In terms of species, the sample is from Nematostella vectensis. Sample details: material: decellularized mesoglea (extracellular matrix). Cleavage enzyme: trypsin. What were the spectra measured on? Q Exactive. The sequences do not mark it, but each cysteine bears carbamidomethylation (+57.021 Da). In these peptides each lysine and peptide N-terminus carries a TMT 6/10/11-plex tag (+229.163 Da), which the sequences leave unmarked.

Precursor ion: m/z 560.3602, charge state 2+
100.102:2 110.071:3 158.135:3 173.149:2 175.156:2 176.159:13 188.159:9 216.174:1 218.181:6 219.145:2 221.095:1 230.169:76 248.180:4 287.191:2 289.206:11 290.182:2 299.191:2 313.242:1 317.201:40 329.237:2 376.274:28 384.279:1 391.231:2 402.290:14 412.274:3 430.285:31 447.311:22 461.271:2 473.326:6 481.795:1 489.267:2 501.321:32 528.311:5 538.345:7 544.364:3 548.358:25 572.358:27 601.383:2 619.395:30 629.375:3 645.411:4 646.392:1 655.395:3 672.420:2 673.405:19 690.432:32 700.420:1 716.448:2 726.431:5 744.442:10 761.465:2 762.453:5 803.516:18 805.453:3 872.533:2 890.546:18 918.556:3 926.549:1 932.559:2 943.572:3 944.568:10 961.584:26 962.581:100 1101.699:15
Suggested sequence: SLAATAK [high, 99%]
Backbone bonds with an ion: 6 of 6 | Protein's organism: Nematostella vectensis | Precursor neutral mass: 1118.706 Da | Order not shown by the fragments: none
Fragment annotation: 230.169 [whole tag], 317.201 [b1], 501.321 [b3], 690.432 [y5], 430.285 [b2], 619.395 [y4], 376.274 [y1], 572.358 [b4], 548.358 [y3], 447.311 [y2], 673.405 [b5], 803.516 [y6], 402.290 [a2], 289.206 [a1], 744.442 [b6], 473.326 [a3], 726.431 [b6-H2O], 645.411 [a5], 544.364 [a4], 655.395 [b5-H2O], 412.274 [b2-H2O], 601.383 [y4-H2O], 672.420 [y5-H2O], 716.448 [a6]